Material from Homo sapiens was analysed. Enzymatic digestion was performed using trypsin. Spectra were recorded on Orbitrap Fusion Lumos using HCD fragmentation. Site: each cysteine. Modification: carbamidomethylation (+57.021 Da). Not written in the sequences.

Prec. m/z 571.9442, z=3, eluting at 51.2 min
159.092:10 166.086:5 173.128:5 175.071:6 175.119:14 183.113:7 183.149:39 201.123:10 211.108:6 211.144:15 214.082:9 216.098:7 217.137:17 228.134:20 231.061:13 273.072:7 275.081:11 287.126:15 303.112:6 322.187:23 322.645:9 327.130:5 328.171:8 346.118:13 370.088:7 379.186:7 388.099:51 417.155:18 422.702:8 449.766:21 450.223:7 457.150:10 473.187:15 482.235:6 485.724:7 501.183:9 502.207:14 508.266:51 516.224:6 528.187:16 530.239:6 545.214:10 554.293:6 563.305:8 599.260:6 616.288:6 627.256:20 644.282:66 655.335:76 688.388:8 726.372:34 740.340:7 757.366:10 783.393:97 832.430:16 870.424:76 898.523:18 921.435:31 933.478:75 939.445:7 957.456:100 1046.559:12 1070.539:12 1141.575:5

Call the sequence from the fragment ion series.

The neutral mass is 1712.811 Da for the 3+ precursor at m/z 571.9442.

y-ion series, C-terminus onward, starting at 19.018 (water plus a proton):
y1 175.119: +156.101 = R
y2 322.187: +147.068 = F
y3 508.266: +186.079 = W
y4 655.335: +147.069 = F
y5 726.372: +71.037 = A
y6 783.393: +57.021 = G
y7 870.424: +87.031 = S
y8 957.456: +87.032 = S
y9 1070.539: +113.083 = L/I
y10 1141.575: +71.036 = A
Final y -> MH+: 572.24 = an unassigned stretch

For the b series, read from the N-terminus and start from a proton (1.007):
b2 228.134: +227.127 = a gap that fits A + R, or L/I + N, or Q + V (order open)
b4 502.207: +274.073 = a gap that fits C(+57.02) + N (order open)
b6 644.282: +142.075 = a gap consistent with A + A
b7 757.366: +113.084 = L/I

Joining the ladders at b 502.207 and y 1141.575: 71.04 = A

The steps fix <gap 227.127><gap 274.073>AALSSGAFWFR, where a mass stands for residues that they leave open. Leu and Ile weigh the same, so both are written L.

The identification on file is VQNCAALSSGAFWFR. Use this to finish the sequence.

227.127 = VQ (calculated 227.127)
274.073 = NC[+57.0215] (calculated 274.074)
Its calculated mass is 1712.809 Da, and the precursor gives 1712.811.

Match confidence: secure
Marked peaks:
- y1, 175.119
- y2, 322.187
- y3, 508.266
- y4, 655.335
- y4^2, 328.171
- y5, 726.372
- y6, 783.393
- y7, 870.424
- y8, 957.456
- y9, 1070.539
- y10, 1141.575
- b2, 228.134
- b4, 502.207
- b6, 644.282
- b7, 757.366
- y8-H2O, 939.445
- b2-NH3, 211.108
- b6-NH3, 627.256
- b7-NH3, 740.340
- a6, 616.288
- int. LS-CO, 173.128
- int. SS, 175.071
- int. LS-H2O, 183.113
- int. LS, 201.123
- int. SGA, 216.098
- int. NC, 275.081
- int. CAA, 303.112
- int. NCA, 346.118
- int. NCAA, 417.155
- imm(W), 159.092